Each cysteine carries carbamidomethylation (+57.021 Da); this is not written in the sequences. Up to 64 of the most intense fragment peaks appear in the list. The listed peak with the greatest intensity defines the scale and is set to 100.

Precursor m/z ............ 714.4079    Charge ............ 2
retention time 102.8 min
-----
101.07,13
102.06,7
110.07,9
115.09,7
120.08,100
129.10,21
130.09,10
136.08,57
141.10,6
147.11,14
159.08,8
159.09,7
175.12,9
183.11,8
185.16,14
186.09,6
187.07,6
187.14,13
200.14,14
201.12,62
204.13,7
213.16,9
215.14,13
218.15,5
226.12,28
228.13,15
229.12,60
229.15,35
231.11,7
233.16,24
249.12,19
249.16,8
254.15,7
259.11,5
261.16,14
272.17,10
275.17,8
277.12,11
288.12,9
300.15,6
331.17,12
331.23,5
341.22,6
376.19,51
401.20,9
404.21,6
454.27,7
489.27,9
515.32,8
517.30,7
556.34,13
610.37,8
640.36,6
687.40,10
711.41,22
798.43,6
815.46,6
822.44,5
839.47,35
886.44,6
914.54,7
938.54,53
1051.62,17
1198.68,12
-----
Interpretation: ITGELVQGIIEAGK
Match probability: 90%
Competing matches: none in contention
Modifications: none
Theoretical neutral mass: 1426.8031 Da
Error: -1.3 ppm
Matched intensity: 16%
Bond coverage: 11 of 13
Protein match: glutamate-1-semialdehyde 2,1-aminomutase (LOC100790574, I1JSD2)
Species: Glycine max
Precursor neutral mass: 1426.801 Da
Order not shown by the fragments: I1-T2, G3-E4
Fragment ions: y1-H2O 129.10 | y1 147.11 | b2 215.14 | a2 187.14 | Imm-Q 101.07 | y1-NH3 130.09 | y7 687.40 | b4 401.20 | y3 275.17 | y2 204.13 | y9 914.54 | y5 517.30 | Imm-E 102.06 | b3-H2O 254.15 | y4 404.21 | y8 815.46 | b8 798.43
Probably co-isolated: DIFIVQTRPQPL, charge 2, m/z 713.91; its peaks: b2 229.12 | y2 229.15 | b3 376.19 | y4 454.27 | b4 489.27 | y5 610.37 | y6 711.41 | y7 839.47 | y8 938.54 | y9 1051.62

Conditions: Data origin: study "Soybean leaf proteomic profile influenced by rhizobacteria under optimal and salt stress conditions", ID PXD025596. Derived from Glycine max. Experimental condition: material: leaf; setting: growth chamber, vermiculite; time: 28 days after planting. Protein digestion was performed with trypsin. Mass spectrometer used: Q Exactive HF.